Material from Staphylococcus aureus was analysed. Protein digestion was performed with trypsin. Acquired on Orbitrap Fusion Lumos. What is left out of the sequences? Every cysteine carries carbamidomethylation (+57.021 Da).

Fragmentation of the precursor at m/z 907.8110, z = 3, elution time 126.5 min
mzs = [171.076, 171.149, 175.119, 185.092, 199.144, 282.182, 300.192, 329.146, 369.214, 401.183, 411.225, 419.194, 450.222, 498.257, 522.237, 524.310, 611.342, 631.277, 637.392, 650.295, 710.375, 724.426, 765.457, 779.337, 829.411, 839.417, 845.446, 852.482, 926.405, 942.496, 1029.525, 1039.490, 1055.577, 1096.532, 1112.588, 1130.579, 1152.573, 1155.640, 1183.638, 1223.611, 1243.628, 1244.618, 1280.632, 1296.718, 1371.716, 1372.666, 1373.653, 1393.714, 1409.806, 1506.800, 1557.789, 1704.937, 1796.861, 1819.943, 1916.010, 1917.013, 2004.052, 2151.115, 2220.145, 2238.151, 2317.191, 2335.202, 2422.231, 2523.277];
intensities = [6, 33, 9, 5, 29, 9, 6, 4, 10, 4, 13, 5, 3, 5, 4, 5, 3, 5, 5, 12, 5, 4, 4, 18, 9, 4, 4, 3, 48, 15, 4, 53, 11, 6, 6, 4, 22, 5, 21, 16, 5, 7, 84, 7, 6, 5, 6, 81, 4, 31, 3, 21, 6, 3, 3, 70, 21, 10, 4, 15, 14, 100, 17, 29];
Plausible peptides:
1. VVTSPSFSPDK[Butyryl]ILGAILFEQTMDR: 0.90
Modifications: butyrylation on K11
Molecular formula: C123H197N29O38S
Calculated monoisotopic mass: 2720.4095 Da
Matched intensity: 82%
Cleavages seen: 19 of 23
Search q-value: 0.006
Source protein: Fructose-bisphosphate aldolase class 1 (fda, P67472)
Species: Staphylococcus aureus
Observed mass: 2720.411 Da
Order not fixed by the main ion series: P9-D10, T21-D23
What each peak is: 2335.202 [y20+], 1280.632 [y11+], 1393.714 [y12+], 1917.013 [y16+], 1039.490 [y8+], 926.405 [y7+], 171.149 [a2+], 1506.800 [y13+], 199.144 [b2+], 2523.277 [y22+], 1152.573 [y9+], 2004.052 [y17+], 1704.937 [y14+], 779.337 [y6+], 2422.231 [y21+], 1223.611 [y10+], 2238.151 [y19+], 2317.191 [y20-H2O+], 411.225 [int(PDK[Butyryl])], 650.295 [y5+], 369.214 [b4-H2O+], 2151.115 [y18+], 175.119 [y1+], 282.182 [b3-H2O+], 300.192 [b3+], 637.392 [int(PDK[Butyryl]IL)], 498.257 [int(SPDK[Butyryl])], 524.310 [int(PDK[Butyryl]I)], 185.092 [int(SP)], 419.194 [int(SPSF)], 631.277 [int(PSFSPD)], 2220.145 [y19-H2O+], 522.237 [y4+]